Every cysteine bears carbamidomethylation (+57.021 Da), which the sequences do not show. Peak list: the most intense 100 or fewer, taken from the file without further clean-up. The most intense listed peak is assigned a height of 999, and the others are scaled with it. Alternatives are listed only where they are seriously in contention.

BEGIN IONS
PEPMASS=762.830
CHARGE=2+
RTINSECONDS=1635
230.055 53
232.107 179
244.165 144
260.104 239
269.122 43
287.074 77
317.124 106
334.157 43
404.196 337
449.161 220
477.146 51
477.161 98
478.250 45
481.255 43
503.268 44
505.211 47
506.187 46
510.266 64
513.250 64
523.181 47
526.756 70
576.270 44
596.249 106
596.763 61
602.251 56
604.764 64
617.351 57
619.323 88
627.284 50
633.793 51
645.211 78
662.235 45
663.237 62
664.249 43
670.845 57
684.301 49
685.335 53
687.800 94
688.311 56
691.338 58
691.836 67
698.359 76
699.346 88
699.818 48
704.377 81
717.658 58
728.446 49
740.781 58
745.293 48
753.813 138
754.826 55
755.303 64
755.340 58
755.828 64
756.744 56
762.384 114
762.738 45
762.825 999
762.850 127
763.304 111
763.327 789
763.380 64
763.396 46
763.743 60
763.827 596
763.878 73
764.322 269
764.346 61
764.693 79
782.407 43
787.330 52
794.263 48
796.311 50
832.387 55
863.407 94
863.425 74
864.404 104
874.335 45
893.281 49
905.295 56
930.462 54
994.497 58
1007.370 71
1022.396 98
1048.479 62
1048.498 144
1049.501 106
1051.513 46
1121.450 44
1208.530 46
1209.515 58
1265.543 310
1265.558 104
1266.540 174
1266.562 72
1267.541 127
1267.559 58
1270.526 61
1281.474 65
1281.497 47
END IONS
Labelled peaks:
762.83,precursor++
763.33,precursor++ isotope
404.20,y3
1265.54,y11
260.10,b2
449.16,a4
232.11,a2
1266.54,y11 isotope
1048.50,y9
244.17,y2
753.81,precursor-H2O++
1267.54,y11 2nd isotope
596.25,y10-NH3++
1049.50,y9 isotope
317.12,b3
864.40,y7 isotope
477.16,b4
1022.40,b9
863.41,y7
645.21,b6-NH3
1281.47,b11
604.76,y10++
1208.53,y10
662.24,b6
1121.45,b10
503.27,y4
Ranking:
1) CVGCGQCSIVCPK, confident
Chemical formula: C59H101N19O20S4
Intensity explained: 48%
Bond coverage: 7 of 12
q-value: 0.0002
Stretches of unproven order: C1-V2, G5-Q6, C7-I9, P12-K13

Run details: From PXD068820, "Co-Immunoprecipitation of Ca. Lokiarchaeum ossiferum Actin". The analysed material came from Candidatus Lokiarchaeum ossiferum. Experimental condition: material: formaldehyde-crosslinked cell lysate; treatment: anti-Lokiactin antibody pull-down; extract: immunoprecipitation, on-bead digest. The digesting enzyme was trypsin. The mass spectrometer was timsTOF HT.